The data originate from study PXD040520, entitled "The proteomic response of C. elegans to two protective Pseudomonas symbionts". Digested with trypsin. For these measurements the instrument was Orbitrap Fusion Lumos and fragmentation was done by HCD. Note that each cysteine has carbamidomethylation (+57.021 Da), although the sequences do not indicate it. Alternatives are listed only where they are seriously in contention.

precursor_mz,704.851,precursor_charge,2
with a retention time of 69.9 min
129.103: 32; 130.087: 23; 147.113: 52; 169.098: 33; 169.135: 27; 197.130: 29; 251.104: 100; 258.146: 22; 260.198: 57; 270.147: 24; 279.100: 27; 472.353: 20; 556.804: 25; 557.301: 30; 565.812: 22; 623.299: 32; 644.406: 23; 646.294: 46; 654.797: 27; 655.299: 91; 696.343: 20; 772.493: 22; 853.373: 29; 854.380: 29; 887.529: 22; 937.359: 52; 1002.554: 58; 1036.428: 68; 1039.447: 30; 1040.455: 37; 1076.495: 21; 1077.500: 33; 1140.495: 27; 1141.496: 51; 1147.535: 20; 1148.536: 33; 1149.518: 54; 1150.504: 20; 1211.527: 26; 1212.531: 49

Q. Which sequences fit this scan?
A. DYQDDKGDVILK
Match confidence: high, 99%

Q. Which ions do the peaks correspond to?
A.
  147.113 y1
  260.198 y2
  472.353 y4
  644.406 y6
  772.493 y7
  887.529 y8
  1002.554 y9
  565.812 y10++
  279.100 b2
  937.359 b8
  1036.428 b9
  1149.518 b10
  129.103 y1-H2O
  130.087 y1-NH3
  556.804 y10-H2O++
  557.301 y10-NH3++
  623.299 b11-NH3++
  251.104 a2
  696.343 precursor-NH3++
Looks chimeric with: VPATWEM[Oxidation]TAEEK, charge 2, m/z 704.33; its peaks: b2 197.130, y7 853.373, y8 1039.447, y9 1140.495, y10 1211.527